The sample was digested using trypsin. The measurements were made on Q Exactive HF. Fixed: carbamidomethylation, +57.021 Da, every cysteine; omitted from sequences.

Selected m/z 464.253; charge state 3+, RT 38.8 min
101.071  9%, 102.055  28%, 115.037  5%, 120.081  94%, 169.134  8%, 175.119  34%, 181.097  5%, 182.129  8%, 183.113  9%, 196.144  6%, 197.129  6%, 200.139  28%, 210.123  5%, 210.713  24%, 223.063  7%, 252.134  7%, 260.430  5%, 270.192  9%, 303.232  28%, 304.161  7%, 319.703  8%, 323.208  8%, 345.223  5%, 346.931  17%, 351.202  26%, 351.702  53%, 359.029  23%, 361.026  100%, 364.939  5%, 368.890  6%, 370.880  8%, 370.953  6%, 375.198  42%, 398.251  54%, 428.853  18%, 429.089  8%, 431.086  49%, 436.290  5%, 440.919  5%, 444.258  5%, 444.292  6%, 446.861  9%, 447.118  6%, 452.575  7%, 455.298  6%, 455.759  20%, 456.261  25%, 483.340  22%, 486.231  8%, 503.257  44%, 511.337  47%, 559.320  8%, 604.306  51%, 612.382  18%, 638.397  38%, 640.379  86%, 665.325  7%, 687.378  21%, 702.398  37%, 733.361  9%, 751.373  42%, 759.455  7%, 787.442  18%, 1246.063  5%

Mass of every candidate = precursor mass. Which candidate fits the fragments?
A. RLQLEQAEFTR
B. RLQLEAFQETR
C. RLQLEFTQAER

(C)
The matched b and y ions number 6 for A, 6 for B and 12 for C.

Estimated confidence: 99%
Interpreted peaks:
- immonium Q, 101.071
- immonium E, 102.055
- immonium F, 120.081
- y1+, 175.119
- y4++, 252.134
- b2+, 270.192
- y2+, 304.161
- y3+, 375.198
- b3+, 398.251
- a4+, 483.340
- y4-NH3+, 486.231
- y4+, 503.257
- b4+, 511.337
- y5+, 604.306
- a5+, 612.382
- b5+, 640.379
- y6-H2O+, 733.361
- y6+, 751.373
- a6+, 759.455
- b6+, 787.442
Probable second peptide in the scan: QLQDVLGR [z=2] - y3+ 345.223, y4+ 444.292, y5+ 559.320, y6+ 687.378